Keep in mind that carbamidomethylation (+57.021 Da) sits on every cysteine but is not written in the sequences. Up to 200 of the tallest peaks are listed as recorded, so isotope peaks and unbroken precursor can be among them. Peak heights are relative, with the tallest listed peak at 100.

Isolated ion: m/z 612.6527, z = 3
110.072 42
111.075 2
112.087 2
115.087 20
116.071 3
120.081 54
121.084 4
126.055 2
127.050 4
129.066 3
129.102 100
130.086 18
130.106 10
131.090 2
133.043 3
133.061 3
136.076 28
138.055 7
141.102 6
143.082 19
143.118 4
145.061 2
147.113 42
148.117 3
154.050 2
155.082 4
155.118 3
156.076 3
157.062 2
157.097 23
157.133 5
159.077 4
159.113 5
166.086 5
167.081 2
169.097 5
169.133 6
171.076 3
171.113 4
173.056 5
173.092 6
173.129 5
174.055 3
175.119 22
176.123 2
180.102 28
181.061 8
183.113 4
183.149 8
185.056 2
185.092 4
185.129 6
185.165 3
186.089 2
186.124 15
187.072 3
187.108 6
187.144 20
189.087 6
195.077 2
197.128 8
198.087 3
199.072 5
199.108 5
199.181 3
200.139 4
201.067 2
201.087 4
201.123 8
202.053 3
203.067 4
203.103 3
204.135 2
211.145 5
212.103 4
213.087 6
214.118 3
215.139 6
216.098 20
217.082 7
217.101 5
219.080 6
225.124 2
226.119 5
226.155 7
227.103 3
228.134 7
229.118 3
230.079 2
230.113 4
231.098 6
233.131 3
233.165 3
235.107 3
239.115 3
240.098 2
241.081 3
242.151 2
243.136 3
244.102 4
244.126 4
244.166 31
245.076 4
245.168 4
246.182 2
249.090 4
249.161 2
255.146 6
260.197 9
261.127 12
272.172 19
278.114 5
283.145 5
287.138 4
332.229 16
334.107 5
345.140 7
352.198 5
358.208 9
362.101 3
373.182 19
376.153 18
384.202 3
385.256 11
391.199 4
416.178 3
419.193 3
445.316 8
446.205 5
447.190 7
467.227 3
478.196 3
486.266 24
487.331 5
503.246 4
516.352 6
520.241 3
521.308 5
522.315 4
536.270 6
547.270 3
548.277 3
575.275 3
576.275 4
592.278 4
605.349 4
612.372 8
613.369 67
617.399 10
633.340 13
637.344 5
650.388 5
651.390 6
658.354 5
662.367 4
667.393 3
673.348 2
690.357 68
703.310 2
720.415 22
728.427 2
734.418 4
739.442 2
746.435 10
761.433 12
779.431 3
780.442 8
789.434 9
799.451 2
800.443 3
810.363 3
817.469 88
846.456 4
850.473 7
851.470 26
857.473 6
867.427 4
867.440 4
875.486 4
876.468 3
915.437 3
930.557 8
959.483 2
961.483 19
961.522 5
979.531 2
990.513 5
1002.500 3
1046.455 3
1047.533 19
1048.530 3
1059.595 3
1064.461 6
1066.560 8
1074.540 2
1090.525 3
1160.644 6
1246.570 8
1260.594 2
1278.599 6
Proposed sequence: RTDIFGVGDEETAIGKK (99%)
PTMs: none
Elemental formula: C79H130N22O28
Monoisotopic mass: 1834.9425 Da
Precursor error: -3.4 ppm
Intensity explained: 30%
Residues whose order the peaks leave open: R1-D3, G15-K16
Fragment ions:
- imm R-NH3, 112.09
- imm F, 120.08
- imm F isotope, 121.08
- y1-H2O, 129.10
- y1-NH3, 130.09
- y1-H2O isotope, 130.11
- y1-NH3 isotope, 131.09
- y1, 147.11
- y1 isotope, 148.12
- int. GVG, 214.12
- int. AIG, 242.15
- y3, 332.23
- b3, 373.18
- y4, 445.32
- b4, 486.27
- y5, 516.35
- y6, 617.40
- b5, 633.34
- a6, 662.37
- b6, 690.36
- y7-H2O, 728.43
- y7, 746.44
- a7, 761.43
- b7, 789.43
- b8, 846.46
- y8-H2O, 857.47
- y8, 875.49
- b9, 961.48
- y9, 990.51
- y10, 1047.53
- y10 isotope, 1048.53
- b10, 1090.53

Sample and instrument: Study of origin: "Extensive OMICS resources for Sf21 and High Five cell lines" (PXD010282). Organisms in this study: Spodoptera frugiperda and Trichoplusia ni. Cell pellets lysed by sonication in RapiGest, reduced/alkylated, TCA precipitated, LysC/trypsin digested, HLB desalted, offline high-pH RP fractionation into 10 pooled fractions; nanoLC-MS/MS DDA HCD on Orbitrap Fusion Lumos. Conditions of this sample: strain: Sf21; material: cells; extract: tryptic peptides, high pH reversed-phase prefractionated; method: MaxQuant Andromeda peak list, HCD FTMS. Cleaved with trypsin. Charge deconvolution was applied to those fragments whose charge was readable.